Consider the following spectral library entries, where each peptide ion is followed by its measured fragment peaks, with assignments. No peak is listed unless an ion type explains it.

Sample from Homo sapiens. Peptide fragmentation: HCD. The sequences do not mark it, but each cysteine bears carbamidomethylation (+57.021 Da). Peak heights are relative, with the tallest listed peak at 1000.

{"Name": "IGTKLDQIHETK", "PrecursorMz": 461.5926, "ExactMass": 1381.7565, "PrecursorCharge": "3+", "mass": [129.102, 130.086, 147.113, 171.113, 230.150, 248.160, 257.634, 267.108, 359.192, 377.203, 382.244, 400.254, 423.897, 492.260, 496.251, 514.261, 556.308, 626.341, 627.346, 635.343, 755.404, 756.423, 870.431, 983.515], "i": [1000, 224, 292, 96, 146, 261, 73, 221, 157, 131, 111, 129, 80, 92, 74, 375, 147, 86, 110, 201, 83, 132, 296, 333], "label": ["y1-H2O", "y1-NH3", "y1", "b2", "y2-H2O", "y2", "y4++", "int HE", "y3-H2O", "y3", "b4-H2O", "b4", "y11+++", "y8++", "y4-H2O", "y4", "y9++", "y11-H2O++", "y5", "y11++", "y6", "b7", "y7", "y8"]}
Posterior probability: 0.99

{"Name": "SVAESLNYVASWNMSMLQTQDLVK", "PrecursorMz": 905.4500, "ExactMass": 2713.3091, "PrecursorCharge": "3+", "mass": [130.087, 147.113, 159.092, 159.113, 187.108, 258.145, 387.188, 474.293, 602.353, 703.407, 788.396, 813.446, 814.432, 831.462, 864.405, 944.544, 1075.586, 1162.621, 1293.650, 1407.696], "i": [163, 338, 586, 501, 462, 401, 215, 155, 332, 641, 350, 155, 198, 952, 387, 911, 534, 1000, 335, 313], "label": ["y1-NH3", "y1", "imm. W", "a2", "b2", "b3", "b4", "y4", "y5", "y6", "y13-H2O++", "y7-H2O", "y7-NH3", "y7", "b8", "y8", "y9", "y10", "y11", "y12"]}
Posterior probability: 0.99

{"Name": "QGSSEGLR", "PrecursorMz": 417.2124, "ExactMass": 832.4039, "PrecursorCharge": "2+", "mass": [158.093, 168.078, 169.062, 175.121, 255.110, 256.094, 288.206, 345.227, 408.207, 456.262, 474.271, 528.211, 543.293, 561.303, 641.291, 648.335, 705.357], "i": [118, 200, 105, 344, 48, 77, 50, 871, 1000, 175, 335, 93, 53, 219, 46, 292, 155], "label": ["a2", "b2-H2O", "b2-NH3", "y1", "b3-H2O", "b3-NH3", "y2", "y3", "prec-H2O++", "y4-H2O", "y4", "b6-H2O", "y5-H2O", "y5", "b7-H2O", "y6", "y7"]}
Posterior probability: 0.99